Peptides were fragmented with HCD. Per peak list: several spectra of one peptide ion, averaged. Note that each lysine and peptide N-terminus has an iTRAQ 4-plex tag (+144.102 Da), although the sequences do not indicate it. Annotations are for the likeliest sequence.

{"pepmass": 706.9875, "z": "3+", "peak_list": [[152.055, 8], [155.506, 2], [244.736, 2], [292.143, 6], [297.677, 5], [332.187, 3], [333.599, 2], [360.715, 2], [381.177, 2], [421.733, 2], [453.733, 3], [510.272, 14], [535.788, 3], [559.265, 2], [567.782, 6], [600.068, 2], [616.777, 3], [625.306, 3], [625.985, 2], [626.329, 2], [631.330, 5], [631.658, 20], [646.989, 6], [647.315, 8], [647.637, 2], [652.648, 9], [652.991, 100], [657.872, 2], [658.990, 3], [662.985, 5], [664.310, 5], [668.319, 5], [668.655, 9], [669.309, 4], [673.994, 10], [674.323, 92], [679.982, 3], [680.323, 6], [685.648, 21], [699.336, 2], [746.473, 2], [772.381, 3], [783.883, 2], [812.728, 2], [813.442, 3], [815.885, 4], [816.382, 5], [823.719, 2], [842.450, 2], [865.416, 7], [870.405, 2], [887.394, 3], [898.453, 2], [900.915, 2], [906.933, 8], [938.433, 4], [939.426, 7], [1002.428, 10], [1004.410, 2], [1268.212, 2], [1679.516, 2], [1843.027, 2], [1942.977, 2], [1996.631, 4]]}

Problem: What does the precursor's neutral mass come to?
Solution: The calculation (m/z − 1.00728) × 3 returns 2117.941 Da.

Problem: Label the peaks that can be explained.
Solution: 297.677 is y3++, 381.177 is y4++, 1004.410 is y6, 559.265 is y7++, 616.777 is y8++, 292.143 is b1, 625.306 is b4, 772.381 is b5, 887.394 is b6, 1002.428 is b7, 332.187 is y4-H3PO4++, 453.733 is y6-H3PO4++, 510.272 is y7-H3PO4++, 567.782 is y8-H3PO4++, 815.885 is y12-H3PO4++, 865.416 is y13-H3PO4++, 938.433 is b7-CH4SO, 674.323 is p-H3PO4+++, 685.648 is p-CH4SO+++, 816.382 is y12-H3PO4++ M+1

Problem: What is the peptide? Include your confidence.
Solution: M[Oxidation]VSFFDDINES[Phospho]M[Oxidation]KR
ID confidence: very high

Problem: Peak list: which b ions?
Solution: b1, b4, b5, b6 and b7.

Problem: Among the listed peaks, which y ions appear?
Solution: y3, y4, y6, y7 and y8.

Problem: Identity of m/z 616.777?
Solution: The peak at m/z 616.777 comes from y8++, that is, the last 8 residues (DINESMKR), charge 2+.